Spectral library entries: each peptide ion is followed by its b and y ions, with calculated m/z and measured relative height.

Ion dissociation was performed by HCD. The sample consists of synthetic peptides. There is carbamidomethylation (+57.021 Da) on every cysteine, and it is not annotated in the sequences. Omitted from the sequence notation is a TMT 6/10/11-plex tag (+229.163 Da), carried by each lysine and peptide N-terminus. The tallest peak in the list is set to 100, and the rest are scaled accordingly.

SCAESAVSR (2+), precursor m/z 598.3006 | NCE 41
175.12 100 y1
262.15 28 y2
317.20 33 b1
432.26 14 y4
477.23 27 b2
519.29 48 y5
548.27 40 b3
677.31 57 b4
719.37 20 y7
764.34 70 b5
835.38 72 b6

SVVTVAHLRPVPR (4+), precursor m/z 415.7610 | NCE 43
175.12 23 y1
272.17 15 y2
292.18 5 y7³⁺
312.70 1 y5²⁺
317.20 93 b1
369.24 10 y6²⁺
371.24 2 y3
416.27 100 b2
437.77 12 y7²⁺
468.29 32 y4
473.29 24 y8²⁺
515.34 29 b3
522.82 11 y9²⁺
573.35 10 y10²⁺
616.39 9 b4

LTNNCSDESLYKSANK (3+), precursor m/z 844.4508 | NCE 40
343.25 62 b1
376.28 100 y1
444.30 25 b2
490.32 31 y2
503.33 11 y5²⁺
558.34 19 b3
561.36 17 y3
584.86 13 y6²⁺
648.39 39 y4
672.39 23 b4
684.92 11 y8²⁺
749.44 34 y9²⁺
806.95 24 y10²⁺
832.42 10 b5
919.45 13 b6
930.48 10 y12²⁺
1005.65 20 y5
1034.48 41 b7
1095.05 10 y15²⁺
1163.52 19 b8
1168.71 12 y6
1250.55 19 b9
1363.64 10 b10

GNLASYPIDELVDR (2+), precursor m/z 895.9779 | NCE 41
175.12 100 y1
287.19 22 b1
290.15 10 y2
389.21 7 y3
401.23 59 b2
502.30 24 y4
514.32 41 b3
585.36 48 b4
631.34 63 y5
672.39 56 b5
746.37 6 y6
835.45 31 b6
859.45 2 y7
932.50 1 b7
956.50 15 y8
1045.59 2 b8
1119.57 4 y9
1160.61 6 b9
1206.60 6 y10
1277.64 6 y11
1289.66 3 b10
1390.72 2 y12
1616.84 2 b13

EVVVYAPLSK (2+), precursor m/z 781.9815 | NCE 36
359.21 40 b1
376.28 16 y1
458.28 49 b2
463.31 22 y2
557.35 64 b3
576.39 3 y3
656.42 58 b4
673.44 100 y4
744.48 39 y5
819.48 41 b5
890.52 42 b6
907.55 42 y6
1006.61 22 y7
1100.66 3 b8
1105.68 16 y8
1204.75 9 y9

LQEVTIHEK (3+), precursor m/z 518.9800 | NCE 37
321.69 76 y3²⁺
343.25 11 b1
376.28 61 y1
378.23 7 y4²⁺
428.76 3 y5²⁺
471.31 18 b2
478.29 2 y6²⁺
505.32 100 y2
525.81 3 b7²⁺
590.33 4 b8²⁺
600.36 59 b3
642.38 67 y3
699.42 39 b4
755.46 10 y4
800.47 51 b5
856.51 7 y5
913.56 14 b6

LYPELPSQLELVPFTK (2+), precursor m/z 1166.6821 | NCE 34
343.25 30 b1
376.28 11 y1
477.32 10 y2
506.32 48 b2
603.37 1 b3
624.39 1 y3
721.44 100 y4
732.41 23 b4
744.44 1 y11²⁺
820.51 11 y5
845.50 34 b5
914.03 2 y14²⁺
933.60 6 y6
995.56 3 y15²⁺
1029.58 2 b7
1062.64 4 y7
1157.64 7 b8
1175.72 3 y8
1270.72 2 b9
1303.78 1 y9
1399.77 5 b10
1487.87 11 y11
1512.85 6 b11
1600.95 1 y12
1611.92 9 b12
1827.05 3 y14